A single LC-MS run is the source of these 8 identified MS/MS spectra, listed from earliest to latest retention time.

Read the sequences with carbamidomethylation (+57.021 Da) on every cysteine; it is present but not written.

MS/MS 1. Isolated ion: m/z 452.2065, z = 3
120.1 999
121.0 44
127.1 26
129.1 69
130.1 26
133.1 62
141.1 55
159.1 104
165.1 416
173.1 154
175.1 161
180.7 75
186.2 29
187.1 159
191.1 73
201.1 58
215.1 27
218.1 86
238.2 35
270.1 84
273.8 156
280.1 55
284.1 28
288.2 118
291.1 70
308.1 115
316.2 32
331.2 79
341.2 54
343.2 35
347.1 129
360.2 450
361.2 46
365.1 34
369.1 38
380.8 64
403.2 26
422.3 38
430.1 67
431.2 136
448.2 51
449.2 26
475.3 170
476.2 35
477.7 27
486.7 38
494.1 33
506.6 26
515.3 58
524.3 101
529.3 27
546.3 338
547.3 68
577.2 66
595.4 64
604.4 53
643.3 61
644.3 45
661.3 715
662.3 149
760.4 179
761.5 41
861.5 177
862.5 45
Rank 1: FCGETVDADGKR
Confidence: secure
Bond coverage: 10 of 11
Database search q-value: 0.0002
From protein: Probable glycine dehydrogenase (decarboxylating) subunit 1 (gcvPA, A0ABU5LTW5)
Protein positions: 296-307
Observed mass: 1353.598 Da
Order not shown by the fragments: G10-K11
Matched peaks: imm(F) = 120.1, y1 = 175.1, y5++ = 273.8, a2 = 280.1, y8+++ = 288.2, b2 = 308.1, y3-NH3 = 343.2, b3-H2O = 347.1, y3 = 360.2, y3 isotope = 361.2, b3 = 365.1, y7++ = 380.8, y8++ = 431.2, y4 = 475.3, b4 = 494.1, y10++ = 524.3, y5 = 546.3, y5 isotope = 547.3, b5-H2O = 577.2, y11++ = 604.4, y6 = 661.3, y6 isotope = 662.3, y7 = 760.4, y7 isotope = 761.5, y8 = 861.5, y8 isotope = 862.5

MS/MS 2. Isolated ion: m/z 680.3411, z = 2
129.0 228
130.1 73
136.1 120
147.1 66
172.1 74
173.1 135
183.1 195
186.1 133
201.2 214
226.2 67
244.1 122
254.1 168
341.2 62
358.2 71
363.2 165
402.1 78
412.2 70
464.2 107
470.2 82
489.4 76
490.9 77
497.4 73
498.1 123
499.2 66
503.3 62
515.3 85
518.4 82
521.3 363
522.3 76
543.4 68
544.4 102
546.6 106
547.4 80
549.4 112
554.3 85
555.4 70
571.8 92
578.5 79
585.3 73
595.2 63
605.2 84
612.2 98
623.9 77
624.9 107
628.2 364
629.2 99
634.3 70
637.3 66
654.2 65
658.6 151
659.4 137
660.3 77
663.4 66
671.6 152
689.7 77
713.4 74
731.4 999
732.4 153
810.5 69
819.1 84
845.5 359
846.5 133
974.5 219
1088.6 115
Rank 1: LSANENPLGTSEK
Confidence: secure
Bond coverage: 11 of 12
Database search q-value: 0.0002
From protein: Histidinol-phosphate aminotransferase (hisC, A0ABU5LQZ7)
Protein positions: 35-47
Observed mass: 1358.668 Da
Order not shown by the fragments: S11-E12
Matched peaks: y1-H2O = 129.0, y1 = 147.1, a2 = 173.1, b2-H2O = 183.1, b2 = 201.2, a3 = 244.1, b3-H2O = 254.1, a4 = 358.2, y3 = 363.2, y4 = 464.2, b5-H2O = 497.4, b5-NH3 = 498.1, y5-H2O = 503.3, b5 = 515.3, y5 = 521.3, y5 isotope = 522.3, b6-NH3 = 612.2, y12++ = 623.9, y6 = 634.3, precursor-H2O++ = 671.6, y7-H2O = 713.4, y7 = 731.4, y7 isotope = 732.4, y8 = 845.5, y8 isotope = 846.5, y9 = 974.5, y10 = 1088.6

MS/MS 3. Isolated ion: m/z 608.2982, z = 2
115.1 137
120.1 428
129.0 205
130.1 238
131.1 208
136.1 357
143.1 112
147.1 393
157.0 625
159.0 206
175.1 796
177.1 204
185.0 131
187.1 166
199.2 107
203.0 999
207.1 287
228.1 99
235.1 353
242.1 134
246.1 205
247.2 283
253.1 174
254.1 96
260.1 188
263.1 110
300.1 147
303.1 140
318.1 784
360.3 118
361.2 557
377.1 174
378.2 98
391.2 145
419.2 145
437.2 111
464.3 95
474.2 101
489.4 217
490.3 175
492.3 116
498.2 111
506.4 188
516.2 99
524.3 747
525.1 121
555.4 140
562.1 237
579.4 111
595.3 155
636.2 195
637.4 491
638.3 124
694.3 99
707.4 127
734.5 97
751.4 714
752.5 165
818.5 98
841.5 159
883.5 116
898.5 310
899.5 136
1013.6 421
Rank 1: SDDFNLYTIK
Confidence: secure
Bond coverage: 8 of 9
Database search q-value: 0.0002
Observed mass: 1214.582 Da
Order not shown by the fragments: S1-D2
Matched peaks: imm(F) = 120.1, y1-H2O = 129.0, y1-NH3 = 130.1, imm(Y) = 136.1, y1 = 147.1, a2 = 175.1, b2-H2O = 185.0, b2 = 203.0, y2-H2O = 242.1, y2 = 260.1, b3-H2O = 300.1, b3 = 318.1, y3 = 361.2, a4 = 437.2, y4 = 524.3, y4 isotope = 525.1, b5-NH3 = 562.1, y5 = 637.4, y5 isotope = 638.3, y6 = 751.4, y6 isotope = 752.5, y7 = 898.5, y7 isotope = 899.5, y8 = 1013.6

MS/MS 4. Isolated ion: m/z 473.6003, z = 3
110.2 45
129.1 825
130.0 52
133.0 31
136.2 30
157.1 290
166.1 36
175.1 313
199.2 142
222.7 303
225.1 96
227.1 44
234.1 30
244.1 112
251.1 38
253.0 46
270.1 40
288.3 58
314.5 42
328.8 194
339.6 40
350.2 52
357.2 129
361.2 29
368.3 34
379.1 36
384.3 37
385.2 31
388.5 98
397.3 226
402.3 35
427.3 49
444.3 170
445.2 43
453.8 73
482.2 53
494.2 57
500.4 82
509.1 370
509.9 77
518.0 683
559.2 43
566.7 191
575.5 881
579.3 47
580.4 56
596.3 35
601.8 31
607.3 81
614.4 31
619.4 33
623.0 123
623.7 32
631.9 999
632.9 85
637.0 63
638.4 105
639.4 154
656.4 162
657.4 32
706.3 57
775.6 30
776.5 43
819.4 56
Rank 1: RTTISFDPGLRR
Confidence: secure
Bond coverage: 5 of 11
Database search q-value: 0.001
From protein: Uncharacterized protein (BA011_27690, A0A1B1CIH8)
Protein positions: 775-786
Observed mass: 1417.779 Da
Order not shown by the fragments: T2-S5, D7-G9, L10-R11
Matched peaks: a1 = 129.1, y1-H2O = 157.1, y1 = 175.1, y3++ = 222.7, y6++ = 357.2, y3-NH3 = 427.3, y3 = 444.3, y3 isotope = 445.2, b5 = 559.2, y5-H2O = 580.4, b11++ or y11-H2O++ = 623.0, y11++ = 631.9, b6 = 706.3

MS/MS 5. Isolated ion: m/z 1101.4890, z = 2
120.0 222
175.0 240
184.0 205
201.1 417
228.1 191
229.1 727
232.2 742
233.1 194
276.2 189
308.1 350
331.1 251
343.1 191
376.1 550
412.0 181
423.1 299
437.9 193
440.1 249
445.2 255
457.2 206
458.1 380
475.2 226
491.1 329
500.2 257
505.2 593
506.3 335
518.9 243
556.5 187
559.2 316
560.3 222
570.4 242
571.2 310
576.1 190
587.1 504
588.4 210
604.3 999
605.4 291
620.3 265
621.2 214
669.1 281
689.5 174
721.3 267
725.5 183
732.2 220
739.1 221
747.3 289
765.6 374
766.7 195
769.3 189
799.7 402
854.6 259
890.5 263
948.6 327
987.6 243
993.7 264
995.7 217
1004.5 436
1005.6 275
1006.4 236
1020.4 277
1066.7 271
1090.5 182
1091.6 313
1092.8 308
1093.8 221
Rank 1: DLNNFCFVTSGGGNVDCLGR
Confidence: secure
Bond coverage: 11 of 19
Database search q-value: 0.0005
From protein: TonB-dependent receptor (NS258_10910, A0A147J7Z4)
Protein positions: 540-559
Observed mass: 2200.963 Da
Order not shown by the fragments: D1-L2, C6-T9, G13-V15, C17-L18
Matched peaks: imm(F) = 120.0, y1 = 175.0, a2 = 201.1, b2 = 229.1, y2 = 232.2, b3 = 343.1, b4-NH3 = 440.1, b4 = 457.2, y4 = 505.2, b5 = 604.3, b5 isotope = 605.4, y5 = 620.3, b6-NH3 = 747.3, y8 = 890.5, y18++ = 987.6, y10 = 1004.5, y10 isotope = 1005.6, y11 = 1091.6

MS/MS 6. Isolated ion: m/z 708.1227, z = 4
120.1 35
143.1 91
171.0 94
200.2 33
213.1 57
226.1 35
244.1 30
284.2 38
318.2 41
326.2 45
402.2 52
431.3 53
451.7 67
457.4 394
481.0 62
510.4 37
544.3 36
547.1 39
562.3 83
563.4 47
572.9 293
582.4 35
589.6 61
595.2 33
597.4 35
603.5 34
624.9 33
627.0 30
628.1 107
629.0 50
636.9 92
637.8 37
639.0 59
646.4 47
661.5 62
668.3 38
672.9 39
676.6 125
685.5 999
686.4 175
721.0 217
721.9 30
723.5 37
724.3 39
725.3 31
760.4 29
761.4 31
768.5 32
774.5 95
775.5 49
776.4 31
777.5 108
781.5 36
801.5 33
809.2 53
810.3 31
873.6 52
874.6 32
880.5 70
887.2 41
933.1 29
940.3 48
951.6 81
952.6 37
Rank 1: VALAGFHAIAPDLLAPQGGTPADEDRAR
Confidence: secure
Bond coverage: 12 of 27
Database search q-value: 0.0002
From protein: Dienelactone hydrolase family protein (N4G62_16120, A0ABU5LUF9)
Protein positions: 115-142
Observed mass: 2828.462 Da
Order not shown by the fragments: V1-A2, A4-I9, P11-L13, G18-A22, E24-D25, R26-R28
Matched peaks: imm(F) = 120.1, a2 = 143.1, b2 = 171.0, b3 = 284.2, y3 = 402.2, y11++ = 572.9, y12++ = 636.9, y5 = 646.4, y13++ = 685.5, y14++ = 721.0, y6 = 761.4, y15++ = 777.5, b9 = 880.5, b10 = 951.6, b10 isotope = 952.6

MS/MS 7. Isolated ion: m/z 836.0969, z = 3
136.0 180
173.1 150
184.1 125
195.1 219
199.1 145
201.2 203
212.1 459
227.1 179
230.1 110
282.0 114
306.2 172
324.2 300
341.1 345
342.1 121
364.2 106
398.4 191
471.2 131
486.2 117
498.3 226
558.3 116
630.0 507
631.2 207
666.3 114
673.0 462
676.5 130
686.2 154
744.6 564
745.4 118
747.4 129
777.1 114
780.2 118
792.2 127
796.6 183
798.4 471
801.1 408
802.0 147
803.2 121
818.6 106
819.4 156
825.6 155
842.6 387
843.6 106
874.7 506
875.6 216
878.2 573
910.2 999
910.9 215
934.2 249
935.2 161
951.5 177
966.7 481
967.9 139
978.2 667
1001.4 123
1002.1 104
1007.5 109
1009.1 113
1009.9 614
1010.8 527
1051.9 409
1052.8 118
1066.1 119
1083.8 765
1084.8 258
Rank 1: NPEFSLAM[Oxidation]LTQPYSDVLGRPVR
Confidence: probable
Bond coverage: 10 of 21
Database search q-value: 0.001
From protein: Phosphoglycerate kinase (pgk, A0ABU5LNN6)
Protein positions: 71-92
Observed mass: 2505.269 Da
Order not shown by the fragments: N1-P2, T10-Q11, P12-D15, V16-R22
Matched peaks: imm(Y) = 136.0, a2 = 184.1, b2-NH3 = 195.1, b2 = 212.1, b3 = 341.1, b4-NH3 = 471.2, b5-NH3 = 558.3, y11++ = 630.0, y13++ = 744.6, y7 = 796.6, b14++ or y21+++ = 798.4, y14++ = 801.1, y15++ = 874.7, y16++ = 910.2, y17++ = 966.7, y18++ = 1009.9, y19++ = 1083.8

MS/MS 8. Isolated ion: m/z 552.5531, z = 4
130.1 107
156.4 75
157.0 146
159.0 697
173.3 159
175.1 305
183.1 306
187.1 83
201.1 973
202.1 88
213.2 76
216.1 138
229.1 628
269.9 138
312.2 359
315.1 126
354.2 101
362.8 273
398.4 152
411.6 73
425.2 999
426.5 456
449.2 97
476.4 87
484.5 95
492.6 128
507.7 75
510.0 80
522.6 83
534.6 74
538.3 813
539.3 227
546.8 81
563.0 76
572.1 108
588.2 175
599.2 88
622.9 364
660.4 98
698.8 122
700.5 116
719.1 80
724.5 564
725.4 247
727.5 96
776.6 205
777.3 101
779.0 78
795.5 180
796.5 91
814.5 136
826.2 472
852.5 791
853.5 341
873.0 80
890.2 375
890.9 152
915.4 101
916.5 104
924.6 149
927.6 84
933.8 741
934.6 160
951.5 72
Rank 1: IDLSQVDRIDTVGAWLIHR
Confidence: secure
Bond coverage: 15 of 18
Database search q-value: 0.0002
Observed mass: 2206.183 Da
Order not shown by the fragments: I1-D2, I9-T11
Matched peaks: imm(W) = 159.0, y1 = 175.1, a2 = 201.1, y3++ = 213.2, b2 = 229.1, y4++ = 269.9, y2 = 312.2, y5++ = 362.8, y6++ = 398.4, y3 = 425.2, y8++ = 476.4, y4 = 538.3, y16+++ = 622.9, y12++ = 719.1, y5 = 724.5, y5 isotope = 725.4, y13++ = 776.6, y6 = 795.5, y6 isotope = 796.5, y14++ = 826.2, y7 = 852.5, y7 isotope = 853.5, y15++ = 890.2, y16-H2O++ = 924.6, b8 = 927.6, y16++ = 933.8, y8 = 951.5

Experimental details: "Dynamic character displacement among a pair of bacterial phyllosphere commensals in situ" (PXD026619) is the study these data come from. Species in the dataset: Rhizobium sp. Leaf68 and Sphingomonas sp. Leaf257. The digesting enzyme was trypsin. The mass spectrometer used was Orbitrap Fusion, with HCD as the fragmentation method. Expect fragment mass errors of up to 0.5 m/z.